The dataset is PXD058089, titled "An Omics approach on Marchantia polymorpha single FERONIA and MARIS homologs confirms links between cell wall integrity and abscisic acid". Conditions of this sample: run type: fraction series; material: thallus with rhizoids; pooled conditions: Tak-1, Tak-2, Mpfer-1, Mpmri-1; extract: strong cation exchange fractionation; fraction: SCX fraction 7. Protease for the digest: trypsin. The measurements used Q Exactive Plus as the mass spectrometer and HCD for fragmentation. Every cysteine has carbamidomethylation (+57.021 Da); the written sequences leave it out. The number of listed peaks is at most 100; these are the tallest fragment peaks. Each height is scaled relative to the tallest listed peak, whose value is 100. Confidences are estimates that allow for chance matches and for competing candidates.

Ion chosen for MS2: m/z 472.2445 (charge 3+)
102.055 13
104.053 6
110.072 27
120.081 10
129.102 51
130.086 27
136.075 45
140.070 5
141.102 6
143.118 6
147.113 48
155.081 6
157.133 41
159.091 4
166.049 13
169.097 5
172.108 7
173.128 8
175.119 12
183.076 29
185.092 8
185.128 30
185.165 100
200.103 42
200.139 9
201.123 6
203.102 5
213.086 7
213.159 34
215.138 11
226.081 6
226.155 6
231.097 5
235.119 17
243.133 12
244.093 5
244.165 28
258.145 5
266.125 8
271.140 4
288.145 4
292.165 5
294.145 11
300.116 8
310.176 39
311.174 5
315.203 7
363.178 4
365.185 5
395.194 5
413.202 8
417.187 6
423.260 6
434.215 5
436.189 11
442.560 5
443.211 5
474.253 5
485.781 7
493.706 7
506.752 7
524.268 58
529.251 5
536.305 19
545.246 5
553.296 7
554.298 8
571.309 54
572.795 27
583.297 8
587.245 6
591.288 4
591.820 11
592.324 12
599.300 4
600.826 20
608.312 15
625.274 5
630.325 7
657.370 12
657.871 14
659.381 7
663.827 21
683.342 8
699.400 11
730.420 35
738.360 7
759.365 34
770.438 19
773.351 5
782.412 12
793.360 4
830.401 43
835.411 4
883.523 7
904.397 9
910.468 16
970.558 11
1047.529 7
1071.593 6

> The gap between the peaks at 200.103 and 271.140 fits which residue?
For a gap of 71.037, the match is alanine (A), with residue mass 71.037.

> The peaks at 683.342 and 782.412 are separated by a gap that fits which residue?
Gap 99.070: valine (V), residue mass 99.068.

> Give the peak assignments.
y8^2 524.268
y1-H2O 129.102
y1 147.113
Y immonium 136.075
b2 200.103
y2 310.176
b2-NH3 183.076
y9^2 572.795
H immonium 110.072
y1-NH3 130.086
y11-NH3^2 663.827
y7 910.468
y10^2 608.312
E immonium 102.055
y6 782.412
y4 554.298
y5 683.342
y8 1047.529
a2 172.108
y3 423.260
M immonium 104.053
y2-H2O 292.165
QAPH internal 434.215
b3 271.140
PHQ internal 363.178
PHQVE internal 591.288

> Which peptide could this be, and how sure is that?
AQAPHQVEMIYK
Assignment confidence: 99%
Competing matches: none

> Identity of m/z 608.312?
m/z 608.312 = y10^2; the last 10 residues (APHQVEMIYK), charge 2+.

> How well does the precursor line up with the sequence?
Expected m/z 472.2431; deviation +3.0 ppm.